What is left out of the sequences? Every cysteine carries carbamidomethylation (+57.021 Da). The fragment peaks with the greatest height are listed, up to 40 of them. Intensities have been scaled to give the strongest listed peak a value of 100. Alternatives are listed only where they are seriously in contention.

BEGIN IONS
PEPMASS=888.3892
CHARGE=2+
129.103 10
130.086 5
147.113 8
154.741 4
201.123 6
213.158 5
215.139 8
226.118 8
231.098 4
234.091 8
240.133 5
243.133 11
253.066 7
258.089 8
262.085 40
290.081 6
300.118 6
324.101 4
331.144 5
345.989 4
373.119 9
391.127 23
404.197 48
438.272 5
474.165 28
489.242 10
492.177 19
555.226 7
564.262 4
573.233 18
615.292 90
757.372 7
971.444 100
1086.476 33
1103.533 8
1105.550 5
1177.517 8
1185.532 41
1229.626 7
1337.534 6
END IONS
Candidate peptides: {"TCETVVDPCVPNPCK": "confident, 99%"}
Intensity explained: 79%
Cleavages seen: 9 of 14
Source protein: EGF-like domain-containing protein (NEMVEDRAFT_v1g86028, A7RLC6)
Residues: 33-47
Organism: Nematostella vectensis
Labelled peaks: y1 (147.113), y3 (404.197), y5 (615.292), y8 (971.444), y9 (1086.476), y10 (1185.532), b2 (262.085), b3 (391.127), b4 (492.177), y1-H2O (129.103), y1-NH3 (130.086), b3-H2O (373.119), b4-H2O (474.165), b5-H2O (573.233), a2 (234.091), internal TV (201.123), internal ET (231.098), internal PC (258.089), internal CE (290.081)

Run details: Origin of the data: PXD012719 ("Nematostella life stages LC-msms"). The specimen is from Nematostella vectensis. The peptides result from digestion with trypsin. The spectra were recorded on Q Exactive. Note that fragments of known charge are reported as if singly charged.